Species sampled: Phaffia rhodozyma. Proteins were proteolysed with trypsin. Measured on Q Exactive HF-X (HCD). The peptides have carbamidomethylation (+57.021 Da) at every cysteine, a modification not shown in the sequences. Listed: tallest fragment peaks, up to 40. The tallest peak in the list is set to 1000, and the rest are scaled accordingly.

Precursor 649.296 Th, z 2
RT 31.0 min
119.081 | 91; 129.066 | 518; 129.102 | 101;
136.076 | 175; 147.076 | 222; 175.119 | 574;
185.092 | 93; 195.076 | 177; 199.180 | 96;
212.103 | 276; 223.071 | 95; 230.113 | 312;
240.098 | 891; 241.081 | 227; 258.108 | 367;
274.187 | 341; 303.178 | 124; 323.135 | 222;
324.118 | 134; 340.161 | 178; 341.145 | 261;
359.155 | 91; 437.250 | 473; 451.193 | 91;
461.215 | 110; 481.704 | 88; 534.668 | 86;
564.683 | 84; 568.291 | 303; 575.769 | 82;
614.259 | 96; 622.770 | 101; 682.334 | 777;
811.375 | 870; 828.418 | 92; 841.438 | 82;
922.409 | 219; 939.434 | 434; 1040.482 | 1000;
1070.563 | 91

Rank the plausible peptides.
EQTQENMYVR (confidence 99%)

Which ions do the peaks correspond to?
136.076 Y immonium, 175.119 y1+, 230.113 a2+, 240.098 b2-H2O+, 241.081 b2-NH3+, 258.108 b2+, 274.187 y2+, 341.145 b3-H2O+, 359.155 b3+, 437.250 y3+, 461.215 y7-H2O++, 568.291 y4+, 575.769 y9-H2O++, 682.334 y5+, 811.375 y6+, 922.409 y7-NH3+, 939.434 y7+, 1040.482 y8+

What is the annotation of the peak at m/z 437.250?
It is y3+ at m/z 437.250: the last 3 residues (YVR), charge 1+.